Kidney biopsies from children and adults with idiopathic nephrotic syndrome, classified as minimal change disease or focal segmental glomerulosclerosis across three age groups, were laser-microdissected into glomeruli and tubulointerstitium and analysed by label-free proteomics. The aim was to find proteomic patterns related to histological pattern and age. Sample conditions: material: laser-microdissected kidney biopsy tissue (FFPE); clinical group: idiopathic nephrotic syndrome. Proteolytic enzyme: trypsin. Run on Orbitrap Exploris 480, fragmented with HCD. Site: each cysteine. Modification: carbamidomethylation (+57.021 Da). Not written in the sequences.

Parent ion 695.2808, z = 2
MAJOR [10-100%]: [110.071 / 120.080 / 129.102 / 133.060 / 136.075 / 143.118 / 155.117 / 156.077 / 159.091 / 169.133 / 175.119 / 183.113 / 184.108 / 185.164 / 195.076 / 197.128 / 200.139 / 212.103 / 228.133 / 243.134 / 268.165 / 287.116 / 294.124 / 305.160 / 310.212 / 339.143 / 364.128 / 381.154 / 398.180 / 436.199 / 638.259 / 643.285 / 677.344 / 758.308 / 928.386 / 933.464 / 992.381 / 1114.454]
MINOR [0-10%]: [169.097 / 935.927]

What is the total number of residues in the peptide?
Length: 11 residues.

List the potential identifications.
NPWSM[Oxidation]DENLMH
Estimated probability: 99%

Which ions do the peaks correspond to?
110.071: imm. H, 156.077: y1, 159.091: imm. W, 184.108: a2, 195.076: b2-NH3, 212.103: b2, 287.116: y2, 381.154: b3-NH3, 398.180: b3, 638.259: y10^2+, 643.285: y5, 758.308: y6, 928.386: y8-CH4SO, 992.381: y8, 1114.454: y9-CH4SO

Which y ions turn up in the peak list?
y1, y2, y5, y6, y8 and y10.

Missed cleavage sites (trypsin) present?
Count: 0.